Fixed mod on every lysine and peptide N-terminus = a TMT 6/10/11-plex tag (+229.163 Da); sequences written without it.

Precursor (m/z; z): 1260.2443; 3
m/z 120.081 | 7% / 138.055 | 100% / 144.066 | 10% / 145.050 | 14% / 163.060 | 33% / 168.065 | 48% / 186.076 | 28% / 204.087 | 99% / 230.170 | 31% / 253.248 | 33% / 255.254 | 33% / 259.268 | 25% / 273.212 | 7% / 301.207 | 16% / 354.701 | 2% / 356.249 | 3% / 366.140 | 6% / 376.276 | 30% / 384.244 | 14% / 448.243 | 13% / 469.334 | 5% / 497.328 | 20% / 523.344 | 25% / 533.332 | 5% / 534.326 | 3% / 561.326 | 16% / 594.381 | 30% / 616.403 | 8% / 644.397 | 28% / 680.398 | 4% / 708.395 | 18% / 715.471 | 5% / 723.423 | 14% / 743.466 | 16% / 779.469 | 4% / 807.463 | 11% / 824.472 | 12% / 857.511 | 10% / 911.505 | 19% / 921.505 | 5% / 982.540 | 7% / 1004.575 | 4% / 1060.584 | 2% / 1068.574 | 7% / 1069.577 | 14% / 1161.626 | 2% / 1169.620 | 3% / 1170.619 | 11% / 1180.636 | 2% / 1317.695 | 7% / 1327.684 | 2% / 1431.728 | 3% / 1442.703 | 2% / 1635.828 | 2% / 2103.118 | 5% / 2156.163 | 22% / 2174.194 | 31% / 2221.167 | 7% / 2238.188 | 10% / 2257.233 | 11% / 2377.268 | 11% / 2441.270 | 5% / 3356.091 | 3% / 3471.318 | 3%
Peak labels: 376.276 = y1 +K | 523.344 = y2 +F | 594.381 = y3 +A | 723.423 = y4 +E | 824.472 = y5 +T | 911.505 = y6 +S | 982.540 = y7 +A | 1069.577 = y8 +S | 1170.619 = y9 +T | 1317.695 = y10 +F | 1431.728 = y11 +N | 301.207 = b1 +A | 448.243 = b2 +M[Oxidation] | 561.326 = b3 +L | 708.395 = b4 +F | 807.463 = b5 +V | 921.505 = b6 +N | 1068.574 = b7 +F | 1169.620 = b8 +T | 1327.684 = b10 +SA | 384.244 = b2-64 | 497.328 = b3-64 | 644.397 = b4-64 | 743.466 = b5-64 | 857.511 = b6-64 | 1004.575 = b7-64 | 273.212 = a1 | 533.332 = a3 | 680.398 = a4 | 779.469 = a5 | 138.055 = HexNAc fragment | 144.066 = HexNAc fragment | 168.065 = HexNAc-2H2O | 186.076 = HexNAc-H2O | 204.087 = HexNAc | 366.140 = HexHexNAc | 2238.188 = Y0 | 2441.270 = Y1 | 120.081 = immonium F | 230.170 = intact tag
Shortlist:
#1 AM[Oxidation]LFVN[Glycan:HexNAc2Hex7]FTSASTEAFK	fairly high, 90%
Modified residues: oxidation on M2 and an N-glycan of composition HexNAc2Hex7 on N6
Chemical formula: C155[13C]8H258N22[15N]2O74S
Calculated monoisotopic mass: 3777.7093 Da
Error: +0.5 ppm
Bonds covered: 15 of 15
Protein match: Protein disulfide-isomerase (KIW84_052612, A0A9D4WP68)
Position in protein: 271-286
Protein's organism: Pisum sativum
Order taken from the database: none

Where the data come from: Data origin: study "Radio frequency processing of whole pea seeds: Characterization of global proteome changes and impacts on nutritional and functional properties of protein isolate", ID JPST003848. Species sampled: Lathyrus oleraceus subsp. oleraceus. Recorded for this sample: material: seed protein isolate. Proteolysis: trypsin. Tandem mass spectra were obtained on Q Exactive.